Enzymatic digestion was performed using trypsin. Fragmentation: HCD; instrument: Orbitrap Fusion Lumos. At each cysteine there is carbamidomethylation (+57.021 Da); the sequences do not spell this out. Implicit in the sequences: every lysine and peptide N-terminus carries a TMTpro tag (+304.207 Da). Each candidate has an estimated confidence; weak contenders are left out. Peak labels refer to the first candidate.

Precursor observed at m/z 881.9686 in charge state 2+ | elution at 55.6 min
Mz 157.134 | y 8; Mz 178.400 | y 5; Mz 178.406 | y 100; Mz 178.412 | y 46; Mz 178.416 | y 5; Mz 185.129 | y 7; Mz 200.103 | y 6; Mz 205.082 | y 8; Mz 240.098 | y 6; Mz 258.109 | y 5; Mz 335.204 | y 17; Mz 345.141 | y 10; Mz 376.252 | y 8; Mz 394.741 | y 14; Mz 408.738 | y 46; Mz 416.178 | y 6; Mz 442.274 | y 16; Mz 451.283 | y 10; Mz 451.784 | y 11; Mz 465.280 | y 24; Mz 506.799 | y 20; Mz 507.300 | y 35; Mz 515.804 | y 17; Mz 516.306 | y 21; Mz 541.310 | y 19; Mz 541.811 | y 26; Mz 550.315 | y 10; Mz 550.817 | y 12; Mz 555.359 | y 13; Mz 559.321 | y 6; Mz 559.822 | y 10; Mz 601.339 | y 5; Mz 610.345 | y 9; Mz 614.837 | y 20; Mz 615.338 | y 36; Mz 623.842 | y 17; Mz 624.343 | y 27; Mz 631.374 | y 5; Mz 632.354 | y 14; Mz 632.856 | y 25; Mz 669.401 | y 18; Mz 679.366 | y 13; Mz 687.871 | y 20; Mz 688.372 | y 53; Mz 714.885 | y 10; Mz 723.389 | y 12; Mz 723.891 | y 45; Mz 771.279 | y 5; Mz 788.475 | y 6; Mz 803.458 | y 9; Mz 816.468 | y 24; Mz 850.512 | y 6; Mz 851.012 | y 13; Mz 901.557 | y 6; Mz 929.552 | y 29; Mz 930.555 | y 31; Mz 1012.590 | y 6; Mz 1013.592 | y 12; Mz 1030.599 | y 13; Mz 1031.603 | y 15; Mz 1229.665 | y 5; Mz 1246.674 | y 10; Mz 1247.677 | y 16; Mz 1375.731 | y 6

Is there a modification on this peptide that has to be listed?
No, there is none to report.

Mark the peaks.
y2 +AD 205.08, b1 +H 442.27, b2 +L 555.36, b3 +N 669.40, b4 +F 816.47, b5 +L 929.55, b6 +T 1030.60, b6++ 515.80, b7++ +S 559.32, b8 +E 1246.67, b8++ 623.84, b9++ +Q 687.87, b10++ +A 723.39, b6-H2O 1012.59, b6-H2O++ 506.80, b7-H2O++ 550.32, b8-H2O++ 614.84, a4 788.48, a5 901.56, internal SEQ 345.14, internal SEQA 416.18, b6++ isotope 516.31, b7-H2O++ isotope 550.82, b5 isotope 930.56, b6 isotope 1031.60

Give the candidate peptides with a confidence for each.
HLNFLTSEQALAD
Conf.: 0.99

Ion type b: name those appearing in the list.
b1, b2, b3, b4, b5, b6, b7, b8, b9 and b10.

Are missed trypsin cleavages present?
It has none.

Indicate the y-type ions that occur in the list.
y2.